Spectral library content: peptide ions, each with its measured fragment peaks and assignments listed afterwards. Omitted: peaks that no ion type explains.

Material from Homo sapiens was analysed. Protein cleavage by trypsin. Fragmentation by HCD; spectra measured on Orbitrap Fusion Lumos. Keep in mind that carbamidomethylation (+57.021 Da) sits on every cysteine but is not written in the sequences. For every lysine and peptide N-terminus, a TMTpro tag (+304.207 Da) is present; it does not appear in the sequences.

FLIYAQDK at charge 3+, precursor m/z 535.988
136.075	84	immonium Y
200.102	3	internal AQ
207.112	10	internal YA-CO
226.163	2	y1++
235.107	3	internal YA
244.092	2	internal QD
305.214	11	tag ion
338.701	13	y3-H2O++
424.287	4	a1+
451.319	38	y1+
452.282	35	b1+
565.366	88	b2+
566.346	44	y2+
650.456	11	a3+
676.393	3	y3-H2O+
677.379	19	y3-NH3+
678.451	100	b3+
694.405	18	y3+
748.415	2	y4-NH3+
765.442	12	y4+
813.519	5	a4+
841.514	21	b4+
912.553	5	b5+
928.505	3	y5+
Match probability: 99%

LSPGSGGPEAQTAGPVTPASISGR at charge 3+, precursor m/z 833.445
155.081	6	internal PG
199.107	8	internal TP
212.103	6	internal GGP
227.102	30	internal PE
284.124	9	internal GPE
298.139	13	internal PEA
298.176	7	internal PVT
319.172	11	y3+
418.299	26	b1+
487.320	7	b2-H2O+
505.331	57	b2+
519.288	7	y5+
659.404	11	b4+
687.378	66	y7+
746.437	22	b5+
788.425	26	y8+
803.458	26	b6+
842.469	7	b7-H2O+
860.479	74	b7+
984.546	63	y10+
1041.567	100	y11+
1086.574	22	b9+
1112.604	46	y12+
1157.611	19	b10+
1213.651	28	y13+
1285.670	6	b11+
1341.710	9	y14+
1342.713	10	y14+ isotope
Match probability: 99%